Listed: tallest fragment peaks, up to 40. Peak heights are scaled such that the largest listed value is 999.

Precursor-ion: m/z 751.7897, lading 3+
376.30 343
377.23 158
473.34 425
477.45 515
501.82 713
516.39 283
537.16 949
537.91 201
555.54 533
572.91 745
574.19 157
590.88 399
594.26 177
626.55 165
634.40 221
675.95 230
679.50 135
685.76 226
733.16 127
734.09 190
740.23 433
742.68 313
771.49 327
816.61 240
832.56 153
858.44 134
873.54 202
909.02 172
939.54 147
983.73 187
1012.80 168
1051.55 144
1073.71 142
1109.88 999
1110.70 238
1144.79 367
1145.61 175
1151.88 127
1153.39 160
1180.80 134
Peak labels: {"516.39": "y(4)", "771.49": "y(7)", "1012.80": "y(9)", "1109.88": "y(10)", "555.54": "y(10)^2", "1180.80": "y(11)", "590.88": "y(11)^2", "626.55": "y(12)^2", "740.23": "y(15)^2", "1073.71": "b(9)", "1144.79": "b(10)", "572.91": "b(10)^2", "983.73": "b(18)^2", "733.16": "b(13)-18^2", "1110.70": "y(10) M+1", "1145.61": "b(10) M+1"}
Peptide: (+229.16)-ALLFTLGGAAPLQGVVDLLR
Probability: 0.90
Theoretical neutral mass: 2252.3459 Da
Precursor mass error: +0.6 ppm
Explained intensity: 46%
Cleavages seen: 8 of 19
Protein match: mitogen-activated protein kinase kinase kinase (PAPYR_7986, A0ABQ8UD21)
Measured neutral mass: 2252.347 Da

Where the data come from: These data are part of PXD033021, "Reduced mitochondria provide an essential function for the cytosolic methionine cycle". The origin of the sample is Paratrimastix pyriformis. Sample conditions: material: cells; tmt channels: differential centrifugation subcellular fractions (LOPIT). The protease here was trypsin. Fragmentation was carried out by CID, with Orbitrap Fusion as the instrument. Fragment tolerance: 0.5 m/z.